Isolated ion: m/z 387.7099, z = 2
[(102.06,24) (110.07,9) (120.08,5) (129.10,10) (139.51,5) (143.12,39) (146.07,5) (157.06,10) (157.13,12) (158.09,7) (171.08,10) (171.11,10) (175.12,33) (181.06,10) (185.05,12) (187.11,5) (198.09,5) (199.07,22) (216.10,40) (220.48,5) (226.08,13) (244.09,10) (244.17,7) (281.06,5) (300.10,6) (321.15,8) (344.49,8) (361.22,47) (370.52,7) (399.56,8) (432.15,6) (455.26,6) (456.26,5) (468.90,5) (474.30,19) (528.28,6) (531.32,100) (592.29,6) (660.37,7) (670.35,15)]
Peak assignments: 531.32 is y5; 361.22 is y3; 216.10 is a2; 143.12 is internal-GI-CO; 175.12 is y1; 102.06 is imm E; 474.30 is y4; 226.08 is b2-H2O; 244.09 is b2; 171.11 is internal-GI; 660.37 is y6; 158.09 is y1-NH3; 187.11 is internal-SV
Best match: NEGISVR
Estimated confidence: 99%
Share of listed intensity explained: 62% | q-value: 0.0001 | Neutral mass: 773.405 Da | Residues the ladder does not order: S5-V6

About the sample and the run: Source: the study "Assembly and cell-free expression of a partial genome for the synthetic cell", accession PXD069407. Conditions of this sample: material: cell-free expression reaction (PURE system); time: 16 h at 37 °C; extract: tryptic digest. Proteins were subjected to digestion with trypsin. Instrument = Q Exactive.